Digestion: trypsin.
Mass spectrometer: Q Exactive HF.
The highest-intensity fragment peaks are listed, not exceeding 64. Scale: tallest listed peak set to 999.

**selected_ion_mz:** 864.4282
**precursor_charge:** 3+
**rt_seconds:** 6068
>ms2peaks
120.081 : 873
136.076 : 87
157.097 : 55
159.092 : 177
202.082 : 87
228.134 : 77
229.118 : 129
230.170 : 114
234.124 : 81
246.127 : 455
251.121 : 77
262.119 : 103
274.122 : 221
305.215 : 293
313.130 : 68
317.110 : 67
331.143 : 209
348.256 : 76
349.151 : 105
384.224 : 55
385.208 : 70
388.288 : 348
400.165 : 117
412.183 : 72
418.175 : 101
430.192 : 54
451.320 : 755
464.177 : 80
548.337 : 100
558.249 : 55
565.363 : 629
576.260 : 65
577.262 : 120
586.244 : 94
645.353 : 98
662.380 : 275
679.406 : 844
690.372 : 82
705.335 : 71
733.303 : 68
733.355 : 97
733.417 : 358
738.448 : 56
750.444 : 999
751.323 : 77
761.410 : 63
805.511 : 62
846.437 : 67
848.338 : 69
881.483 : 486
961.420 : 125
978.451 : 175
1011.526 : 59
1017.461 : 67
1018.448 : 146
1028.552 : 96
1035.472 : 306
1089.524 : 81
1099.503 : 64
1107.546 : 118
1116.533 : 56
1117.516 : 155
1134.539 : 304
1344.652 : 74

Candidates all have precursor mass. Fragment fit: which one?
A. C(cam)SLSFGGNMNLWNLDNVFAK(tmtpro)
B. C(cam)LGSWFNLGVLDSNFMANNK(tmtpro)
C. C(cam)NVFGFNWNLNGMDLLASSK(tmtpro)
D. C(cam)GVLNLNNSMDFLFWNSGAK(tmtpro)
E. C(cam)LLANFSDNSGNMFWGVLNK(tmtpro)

Option B, C(cam)LGSWFNLGVLDSNFMANNK(tmtpro). Matched b and y ion counts: 1 for A, 14 for B, 1 for C, 1 for D and 4 for E.

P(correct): 99%
Marked peaks: 120.081 is F immonium, 157.097 is int GV, 159.092 is W immonium, 202.082 is int SN, 228.134 is int NL, 229.118 is int LD, 234.124 is int FN-CO, 246.127 is a2, 262.119 is int FN, 274.122 is b2, 305.215 is tag ion, 313.130 is b3-H2O, 317.110 is int DSN, 331.143 is b3, 349.151 is int SNF, 384.224 is int NLGV, 385.208 is int GVLD, 400.165 is b4-H2O, 418.175 is b4, 430.192 is int LDSN, 451.320 is y1, 464.177 is int DSNF, 548.337 is y2-NH3, 565.363 is y2, 586.244 is b5-H2O, 662.380 is y3-NH3, 679.406 is y3, 733.417 is y4-NH3, 750.444 is y4, 751.323 is b6, 848.338 is b7-NH3, 881.483 is y5, 961.420 is b8-NH3, 978.451 is b8, 1011.526 is y6-NH3, 1017.461 is b9-H2O, 1018.448 is b9-NH3, 1028.552 is y6, 1035.472 is b9, 1116.533 is b10-H2O, 1117.516 is b10-NH3, 1134.539 is b10, 1344.652 is y9